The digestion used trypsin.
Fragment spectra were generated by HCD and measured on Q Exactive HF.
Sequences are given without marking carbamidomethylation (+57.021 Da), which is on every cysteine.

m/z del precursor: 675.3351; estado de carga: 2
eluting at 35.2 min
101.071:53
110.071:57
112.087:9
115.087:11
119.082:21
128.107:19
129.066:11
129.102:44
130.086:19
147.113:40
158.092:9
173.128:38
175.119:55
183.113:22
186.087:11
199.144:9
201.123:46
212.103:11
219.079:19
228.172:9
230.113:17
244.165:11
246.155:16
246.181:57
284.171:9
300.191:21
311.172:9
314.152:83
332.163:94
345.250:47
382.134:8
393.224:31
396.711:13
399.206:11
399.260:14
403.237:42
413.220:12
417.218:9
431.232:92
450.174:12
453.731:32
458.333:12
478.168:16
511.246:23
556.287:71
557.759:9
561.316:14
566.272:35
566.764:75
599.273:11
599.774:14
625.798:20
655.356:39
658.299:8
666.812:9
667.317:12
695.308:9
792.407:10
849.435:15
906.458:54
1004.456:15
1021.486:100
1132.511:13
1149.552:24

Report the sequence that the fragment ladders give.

Precursor m/z 675.3351, charge 2+, neutral mass 1348.656 Da.

y series, read from the C-terminus, starting from water plus a proton (19.018):
y1 175.119: +156.101 = R
y2 246.155: +71.036 = A
y3 393.224: +147.069 = F
y4 556.287: +163.063 = Y
y5 655.356: +99.069 = V
y6 792.407: +137.051 = H
y7 849.435: +57.028 = G
y8 906.458: +57.023 = G
y9 1021.486: +115.028 = a mass that would fit D
y10 1149.552: +128.066 = Q
Step from the final y ion to the whole peptide (MH+): 200.11 = maybe L/I + S, or T + V; order not shown

b series, N-terminal end first, starting from the mass of a proton (1.007):
b2 201.123: +200.116 = maybe L/I + S, or T + V; order not shown
b ion 695.308: +494.185 = a gap, left open

Together the steps give [gap 200.116]Q[gap 115.028]GGHVYFAR, with each open stretch written as its mass.

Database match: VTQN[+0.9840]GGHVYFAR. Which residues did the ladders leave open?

VT weighs 200.116, for the gap of 200.116.
N[+0.9840] weighs 115.027, for the gap of 115.028.
Peptide mass: 1348.652 Da (calculated).

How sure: 99%
Fragment matches: {"1021.486": "y9", "566.764": "y10-NH3^2", "556.287": "y4", "110.071": "immonium H", "175.119": "y1", "906.458": "y8", "101.071": "immonium Q", "201.123": "b2", "655.356": "y5", "173.128": "a2", "453.731": "y8^2", "393.224": "y3", "1149.552": "y10", "511.246": "y9^2", "183.113": "b2-H2O", "625.798": "y11^2", "230.113": "int TQ", "246.155": "y2", "1004.456": "y9-NH3", "849.435": "y7", "396.711": "y6^2", "1132.511": "y10-NH3", "667.317": "a7", "212.103": "int TQ-H2O", "792.407": "y6", "158.092": "y1-NH3", "695.308": "b7", "311.172": "b3-H2O", "112.087": "immonium R-NH3", "666.812": "precursor-NH3^2"}